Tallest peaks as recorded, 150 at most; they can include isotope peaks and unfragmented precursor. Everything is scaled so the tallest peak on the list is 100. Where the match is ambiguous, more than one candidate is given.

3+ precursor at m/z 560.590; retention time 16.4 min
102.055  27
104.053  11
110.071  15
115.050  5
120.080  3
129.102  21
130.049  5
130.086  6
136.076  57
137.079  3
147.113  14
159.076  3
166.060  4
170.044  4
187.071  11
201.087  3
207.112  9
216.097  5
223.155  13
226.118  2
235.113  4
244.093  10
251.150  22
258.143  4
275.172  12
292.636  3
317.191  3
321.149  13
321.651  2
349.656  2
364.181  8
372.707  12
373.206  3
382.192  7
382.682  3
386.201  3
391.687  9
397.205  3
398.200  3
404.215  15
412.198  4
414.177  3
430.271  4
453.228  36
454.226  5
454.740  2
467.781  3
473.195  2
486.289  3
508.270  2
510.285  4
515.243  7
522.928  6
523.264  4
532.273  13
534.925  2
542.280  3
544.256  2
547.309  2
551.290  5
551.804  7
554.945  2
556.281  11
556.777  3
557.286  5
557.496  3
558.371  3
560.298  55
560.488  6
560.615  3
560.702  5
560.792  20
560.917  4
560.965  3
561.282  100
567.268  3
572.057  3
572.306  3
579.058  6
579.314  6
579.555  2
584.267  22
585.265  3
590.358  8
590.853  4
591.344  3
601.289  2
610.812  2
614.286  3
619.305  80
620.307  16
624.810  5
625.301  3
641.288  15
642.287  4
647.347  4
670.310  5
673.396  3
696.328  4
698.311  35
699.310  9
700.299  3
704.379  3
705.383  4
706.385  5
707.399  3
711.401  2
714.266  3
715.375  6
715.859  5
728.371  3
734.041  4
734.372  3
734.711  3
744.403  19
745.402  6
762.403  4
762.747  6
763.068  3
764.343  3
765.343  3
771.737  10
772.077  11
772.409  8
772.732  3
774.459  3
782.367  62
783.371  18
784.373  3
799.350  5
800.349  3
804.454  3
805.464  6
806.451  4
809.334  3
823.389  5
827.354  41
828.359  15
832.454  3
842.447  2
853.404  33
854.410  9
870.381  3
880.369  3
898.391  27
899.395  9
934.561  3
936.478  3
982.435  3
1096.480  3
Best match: HIMAMGGEAYSQEGAK
Confidence: almost certain
Next best: none
Mods: none
Formula: C70H110N20O24S2
Theoretical neutral mass: 1678.7443 Da
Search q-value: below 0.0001
Protein match: NADH dehydrogenase (Quinone) (Amuc_1612, B2ULY8)
Protein's organism: Akkermansia muciniphila
Residues whose order the peaks leave open: H1-I2, G14-A15
Ions assigned:
102.055,imm E
104.053,imm M
110.071,imm H
115.050,internal GG
129.102,y(1)-H2O
130.086,y(1)-NH3
136.076,imm Y
137.079,imm Y isotope
147.113,y(1)
159.076,internal GE-CO
187.071,internal GE
201.087,internal EA
216.097,internal SQ
223.155,a(2)
244.093,internal GGE
251.150,b(2)
258.143,y(3)-NH3
275.172,y(3)
292.636,b(5) 2+
321.149,b(6) 2+
321.651,b(6) 2+ isotope
349.656,b(7) 2+
364.181,b(3)-H2O
382.192,b(3)
382.682,y(7)-H2O 2+
386.201,y(4)-H2O
391.687,y(7) 2+
404.215,y(4)
414.177,b(8) 2+
453.228,b(4)
515.243,y(5)-NH3
532.273,y(5)
584.267,b(5)
601.289,y(6)-H2O
619.305,y(6)
620.307,y(6) isotope
641.288,b(6)
642.287,b(6) isotope
698.311,b(7)
699.310,b(7) isotope
782.367,y(7)
783.371,y(7) isotope
784.373,y(7) 2nd isotope
827.354,b(8)
828.359,b(8) isotope
853.404,y(8)
854.410,y(8) isotope
898.391,b(9)
899.395,b(9) isotope
1096.480,y(11)

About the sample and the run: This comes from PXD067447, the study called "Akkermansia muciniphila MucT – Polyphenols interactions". Sample source (organism): Akkermansia muciniphila ATCC BAA-835. The protein sample was treated with trypsin for digestion. The instrument in this experiment was Orbitrap Exploris 480; ions were fragmented by HCD.